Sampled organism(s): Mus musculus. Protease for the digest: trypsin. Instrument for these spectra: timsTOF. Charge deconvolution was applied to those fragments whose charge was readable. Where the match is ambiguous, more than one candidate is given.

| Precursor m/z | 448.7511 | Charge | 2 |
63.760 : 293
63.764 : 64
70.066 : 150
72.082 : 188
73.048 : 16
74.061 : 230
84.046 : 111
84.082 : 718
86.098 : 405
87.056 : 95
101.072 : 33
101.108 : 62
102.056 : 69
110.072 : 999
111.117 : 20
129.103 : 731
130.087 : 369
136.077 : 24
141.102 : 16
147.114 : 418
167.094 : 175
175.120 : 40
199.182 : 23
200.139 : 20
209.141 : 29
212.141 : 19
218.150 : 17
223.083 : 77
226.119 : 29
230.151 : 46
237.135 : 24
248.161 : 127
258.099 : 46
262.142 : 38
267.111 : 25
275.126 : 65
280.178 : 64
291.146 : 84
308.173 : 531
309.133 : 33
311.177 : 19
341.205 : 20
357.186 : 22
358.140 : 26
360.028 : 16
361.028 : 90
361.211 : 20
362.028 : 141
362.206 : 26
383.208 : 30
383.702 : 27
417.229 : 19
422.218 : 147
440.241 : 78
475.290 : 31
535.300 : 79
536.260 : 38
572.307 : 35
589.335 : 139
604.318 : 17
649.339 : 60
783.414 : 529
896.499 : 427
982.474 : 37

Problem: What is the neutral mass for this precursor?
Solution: 895.488 Da, found by subtracting 1.00728 from the m/z and multiplying the difference by 2.

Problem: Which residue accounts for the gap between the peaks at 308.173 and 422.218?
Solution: Gap 114.045: asparagine (N), residue mass 114.043.

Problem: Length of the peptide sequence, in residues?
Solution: It has 7 residues.

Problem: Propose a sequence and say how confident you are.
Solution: LH(cam)NLNTK (0.85); something else (0.15)

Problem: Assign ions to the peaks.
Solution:
- y_1, 147.114
- y_2, 248.161
- y_3, 362.206
- y_4, 475.290
- y_5, 589.335
- y_6, 783.414
- b_2, 308.173
- b_3, 422.218
- b_4, 535.300
- b_5, 649.339
- y_1-H2O, 129.103
- y_1-NH3, 130.087
- y_2-H2O, 230.151
- y_5-NH3, 572.307
- y_6-H2O 2+, 383.208
- y_6-NH3 2+, 383.702
- a_2, 280.178
- prec-NH3 2+, 440.241
- prec, 896.499
- H(cam)N internal, 309.133
- H(cam)NLN internal, 536.260
- imm T, 74.061
- imm K-NH3, 84.082
- imm L/I, 86.098
- imm N, 87.056
- imm K, 101.108
- imm H, 110.072

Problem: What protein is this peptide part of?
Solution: Alpha-amylase 1 (Amy1, P00687), residues 229 to 235; it is shared, with other genes numbering 4.

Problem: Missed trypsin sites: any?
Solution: Zero.